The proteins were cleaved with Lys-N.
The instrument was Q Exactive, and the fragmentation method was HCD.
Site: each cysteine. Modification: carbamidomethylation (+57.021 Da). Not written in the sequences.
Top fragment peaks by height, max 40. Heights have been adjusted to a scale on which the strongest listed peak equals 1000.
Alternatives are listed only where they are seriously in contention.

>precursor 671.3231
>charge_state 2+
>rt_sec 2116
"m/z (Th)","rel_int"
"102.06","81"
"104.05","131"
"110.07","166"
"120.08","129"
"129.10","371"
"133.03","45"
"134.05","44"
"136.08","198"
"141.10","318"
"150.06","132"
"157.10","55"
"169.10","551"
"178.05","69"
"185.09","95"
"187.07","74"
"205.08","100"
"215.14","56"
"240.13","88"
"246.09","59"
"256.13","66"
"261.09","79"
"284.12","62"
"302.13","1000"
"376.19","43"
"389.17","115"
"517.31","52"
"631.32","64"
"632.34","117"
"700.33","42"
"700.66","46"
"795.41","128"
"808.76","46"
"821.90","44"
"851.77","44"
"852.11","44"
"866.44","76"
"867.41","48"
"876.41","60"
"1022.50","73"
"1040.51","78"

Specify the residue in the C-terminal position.
D = aspartate.

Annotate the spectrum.
y1+ = 134.05, y2+ = 205.08, y3+ = 302.13, y4+ = 389.17, b4+ = 517.31, b5+ = 632.34, b6+ = 795.41, b7+ = 866.44, b9+ = 1040.51, y2-H2O+ = 187.07, y3-H2O+ = 284.12, b2-NH3+ = 240.13, b9-H2O+ = 1022.50, int(PA-CO) = 141.10, int(SP-CO) = 157.10, int(PA) = 169.10, int(SP) = 185.09, int(SPA) = 256.13, int(FLD) = 376.19, immonium F = 120.08, immonium Y = 136.08

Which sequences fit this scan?
KQFLDYASSPAD - 0.99

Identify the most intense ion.
For m/z 302.13, the assignment is y3+: the last 3 residues (PAD), charge 1+.

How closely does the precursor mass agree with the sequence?
From the calculated m/z, 671.3197, an error of +5.1 ppm follows.